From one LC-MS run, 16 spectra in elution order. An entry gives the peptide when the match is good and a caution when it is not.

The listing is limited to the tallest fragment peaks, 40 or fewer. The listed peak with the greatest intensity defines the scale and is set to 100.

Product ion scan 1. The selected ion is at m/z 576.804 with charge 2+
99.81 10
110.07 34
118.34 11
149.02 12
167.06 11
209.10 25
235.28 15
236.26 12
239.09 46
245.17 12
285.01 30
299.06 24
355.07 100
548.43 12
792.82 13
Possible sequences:
#1 HAASAPTTPTAK, probability 45%
Explained peaks:
110.07 Imm-H
209.10 b2

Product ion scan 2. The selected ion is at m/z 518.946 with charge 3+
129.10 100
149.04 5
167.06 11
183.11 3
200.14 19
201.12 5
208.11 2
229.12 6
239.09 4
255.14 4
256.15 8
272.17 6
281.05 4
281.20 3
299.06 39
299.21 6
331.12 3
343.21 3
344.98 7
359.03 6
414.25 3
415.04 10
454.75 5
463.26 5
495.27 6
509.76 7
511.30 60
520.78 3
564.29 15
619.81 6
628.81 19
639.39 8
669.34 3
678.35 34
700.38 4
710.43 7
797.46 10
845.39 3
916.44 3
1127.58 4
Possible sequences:
#1 AKVESDQSAKPAAPR, probability 99%
Explained peaks:
183.11 b2-17
200.14 b2
201.12 internal VE-28
229.12 internal VE
255.14 y2-17
256.15 y5^2
272.17 y2
281.20 b3-18
299.21 b3
331.12 internal SDQ
343.21 y3
414.25 y4
454.75 y9-17^2
463.26 y9^2
495.27 y14^3
511.30 y5
520.78 y10^2
564.29 y11^2
619.81 y12-18^2
628.81 y12^2
639.39 y6
669.34 y13-18^2
678.35 y13^2
710.43 y7
797.46 y8
845.39 b8
916.44 b9
1127.58 y11

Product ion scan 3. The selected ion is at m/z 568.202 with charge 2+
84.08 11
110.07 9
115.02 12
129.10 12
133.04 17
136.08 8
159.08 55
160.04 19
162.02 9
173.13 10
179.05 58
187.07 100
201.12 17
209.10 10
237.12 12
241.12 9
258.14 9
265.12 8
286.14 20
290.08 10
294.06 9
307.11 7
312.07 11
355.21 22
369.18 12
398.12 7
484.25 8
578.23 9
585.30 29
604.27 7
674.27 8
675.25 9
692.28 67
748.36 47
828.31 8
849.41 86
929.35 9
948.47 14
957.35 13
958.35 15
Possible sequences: none found
Several fragments fit a peptide of similar m/z: DAVTYTEHAK, 2+, precursor 567.77. Ions: b2 187.07, b3 286.14, y3 355.21, y4 484.25, y5 585.30, y6 748.36, y7 849.41

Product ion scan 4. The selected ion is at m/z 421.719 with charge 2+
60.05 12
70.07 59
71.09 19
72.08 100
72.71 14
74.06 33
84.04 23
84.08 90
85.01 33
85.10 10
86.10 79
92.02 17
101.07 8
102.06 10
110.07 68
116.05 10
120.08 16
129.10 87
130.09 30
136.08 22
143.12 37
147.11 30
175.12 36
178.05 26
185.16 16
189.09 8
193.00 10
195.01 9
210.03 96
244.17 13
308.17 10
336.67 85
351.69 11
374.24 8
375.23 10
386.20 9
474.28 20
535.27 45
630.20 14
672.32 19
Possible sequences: not identified

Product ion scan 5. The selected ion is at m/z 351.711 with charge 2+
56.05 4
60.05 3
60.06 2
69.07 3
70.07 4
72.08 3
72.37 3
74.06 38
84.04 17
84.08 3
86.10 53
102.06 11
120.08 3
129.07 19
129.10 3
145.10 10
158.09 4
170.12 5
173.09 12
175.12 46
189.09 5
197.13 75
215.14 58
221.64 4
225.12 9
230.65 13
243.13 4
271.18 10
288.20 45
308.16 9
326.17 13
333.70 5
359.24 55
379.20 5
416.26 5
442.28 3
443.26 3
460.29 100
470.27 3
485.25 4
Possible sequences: no confident match

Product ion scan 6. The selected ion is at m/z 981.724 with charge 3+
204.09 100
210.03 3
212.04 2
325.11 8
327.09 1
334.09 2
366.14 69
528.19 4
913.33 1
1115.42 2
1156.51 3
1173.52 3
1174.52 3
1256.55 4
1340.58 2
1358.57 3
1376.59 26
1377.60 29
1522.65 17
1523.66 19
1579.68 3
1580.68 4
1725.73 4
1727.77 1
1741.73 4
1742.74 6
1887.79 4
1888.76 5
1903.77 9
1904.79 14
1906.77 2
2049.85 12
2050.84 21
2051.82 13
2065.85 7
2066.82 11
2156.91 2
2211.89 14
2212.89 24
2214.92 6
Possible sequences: unidentified

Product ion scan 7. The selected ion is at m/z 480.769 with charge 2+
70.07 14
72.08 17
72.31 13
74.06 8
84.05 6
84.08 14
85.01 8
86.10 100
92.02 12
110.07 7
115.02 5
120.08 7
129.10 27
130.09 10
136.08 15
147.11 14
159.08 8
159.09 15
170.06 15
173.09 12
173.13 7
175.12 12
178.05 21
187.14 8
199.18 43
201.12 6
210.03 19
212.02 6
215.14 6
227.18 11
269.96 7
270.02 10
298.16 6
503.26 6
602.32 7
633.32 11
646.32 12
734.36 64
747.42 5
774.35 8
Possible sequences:
#1 IITGQC(+57.02)LR, probability 45%
Explained peaks:
74.06 Imm-T
84.05 Imm-Q-17
86.10 Imm-L/I
175.12 y1
199.18 a2
227.18 b2
633.32 y5
734.36 y6

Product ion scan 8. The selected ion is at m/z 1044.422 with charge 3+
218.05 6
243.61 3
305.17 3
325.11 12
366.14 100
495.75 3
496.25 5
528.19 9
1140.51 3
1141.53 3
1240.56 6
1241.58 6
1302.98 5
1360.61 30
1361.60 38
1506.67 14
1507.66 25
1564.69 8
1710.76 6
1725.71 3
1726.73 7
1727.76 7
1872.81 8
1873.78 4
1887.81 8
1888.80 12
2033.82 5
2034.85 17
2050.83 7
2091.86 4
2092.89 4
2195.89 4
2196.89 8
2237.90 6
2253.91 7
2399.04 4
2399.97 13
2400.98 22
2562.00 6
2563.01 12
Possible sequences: unassigned

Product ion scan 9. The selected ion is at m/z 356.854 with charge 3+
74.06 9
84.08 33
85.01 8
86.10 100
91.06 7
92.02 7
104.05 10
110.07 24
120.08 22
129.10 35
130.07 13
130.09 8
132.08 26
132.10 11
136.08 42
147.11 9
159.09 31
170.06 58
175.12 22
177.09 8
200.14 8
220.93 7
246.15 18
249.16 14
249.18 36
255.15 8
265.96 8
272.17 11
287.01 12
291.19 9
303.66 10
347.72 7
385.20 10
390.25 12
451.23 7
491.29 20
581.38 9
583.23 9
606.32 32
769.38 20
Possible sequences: unknown

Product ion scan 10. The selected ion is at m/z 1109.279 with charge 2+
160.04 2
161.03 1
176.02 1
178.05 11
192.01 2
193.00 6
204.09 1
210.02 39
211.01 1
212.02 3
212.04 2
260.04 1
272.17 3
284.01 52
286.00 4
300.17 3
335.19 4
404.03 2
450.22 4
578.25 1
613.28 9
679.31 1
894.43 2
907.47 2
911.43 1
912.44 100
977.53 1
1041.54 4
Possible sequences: not identified

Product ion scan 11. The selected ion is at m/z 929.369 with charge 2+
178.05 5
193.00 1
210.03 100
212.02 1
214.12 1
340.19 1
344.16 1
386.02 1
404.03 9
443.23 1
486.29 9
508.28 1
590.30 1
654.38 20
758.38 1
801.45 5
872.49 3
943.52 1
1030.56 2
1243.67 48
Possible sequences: none found

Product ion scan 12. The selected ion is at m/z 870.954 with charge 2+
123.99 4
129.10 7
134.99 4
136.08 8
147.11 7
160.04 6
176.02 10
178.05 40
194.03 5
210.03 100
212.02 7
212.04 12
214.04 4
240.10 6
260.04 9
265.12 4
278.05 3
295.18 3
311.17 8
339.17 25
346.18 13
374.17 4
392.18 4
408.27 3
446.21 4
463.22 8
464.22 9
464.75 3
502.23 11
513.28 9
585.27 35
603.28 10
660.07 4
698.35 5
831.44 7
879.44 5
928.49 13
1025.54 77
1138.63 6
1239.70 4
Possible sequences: unidentified

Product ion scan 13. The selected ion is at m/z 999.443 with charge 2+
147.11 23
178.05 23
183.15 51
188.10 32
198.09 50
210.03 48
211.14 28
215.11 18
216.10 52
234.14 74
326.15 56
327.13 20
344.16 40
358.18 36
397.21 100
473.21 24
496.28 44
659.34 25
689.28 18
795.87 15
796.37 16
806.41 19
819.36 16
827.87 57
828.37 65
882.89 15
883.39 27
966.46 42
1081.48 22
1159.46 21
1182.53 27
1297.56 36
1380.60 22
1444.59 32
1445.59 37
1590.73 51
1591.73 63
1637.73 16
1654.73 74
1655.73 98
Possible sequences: unknown

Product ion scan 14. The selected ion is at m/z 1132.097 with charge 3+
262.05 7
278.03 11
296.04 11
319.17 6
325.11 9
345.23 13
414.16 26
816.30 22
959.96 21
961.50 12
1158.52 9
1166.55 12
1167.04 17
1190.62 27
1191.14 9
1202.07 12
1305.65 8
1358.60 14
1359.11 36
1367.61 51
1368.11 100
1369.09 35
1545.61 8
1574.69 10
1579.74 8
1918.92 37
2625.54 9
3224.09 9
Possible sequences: no reliable match

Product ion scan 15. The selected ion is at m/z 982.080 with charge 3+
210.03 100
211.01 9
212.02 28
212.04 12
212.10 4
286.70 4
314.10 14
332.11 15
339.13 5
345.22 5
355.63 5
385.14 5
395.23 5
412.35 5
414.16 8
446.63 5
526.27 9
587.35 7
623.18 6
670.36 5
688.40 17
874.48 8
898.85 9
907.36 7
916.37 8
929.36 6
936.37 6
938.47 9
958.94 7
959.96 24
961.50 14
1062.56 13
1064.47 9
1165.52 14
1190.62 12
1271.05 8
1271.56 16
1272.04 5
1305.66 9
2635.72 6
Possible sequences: unidentified

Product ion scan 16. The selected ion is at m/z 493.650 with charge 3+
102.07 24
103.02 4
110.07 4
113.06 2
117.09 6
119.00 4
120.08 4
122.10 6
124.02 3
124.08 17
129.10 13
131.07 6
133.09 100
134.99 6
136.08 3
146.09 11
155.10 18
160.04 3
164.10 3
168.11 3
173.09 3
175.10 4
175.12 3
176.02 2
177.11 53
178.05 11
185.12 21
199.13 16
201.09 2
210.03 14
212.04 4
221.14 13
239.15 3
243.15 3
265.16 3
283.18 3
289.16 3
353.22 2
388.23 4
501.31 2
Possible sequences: unknown

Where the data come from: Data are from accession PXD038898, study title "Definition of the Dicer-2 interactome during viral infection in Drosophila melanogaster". Sample source (organism): Drosophila melanogaster. Experimental condition: material: whole adult flies; extract: anti-GFP immunoprecipitate. Peptides were produced with trypsin as the protease. Mass spectrometer used: Q Exactive.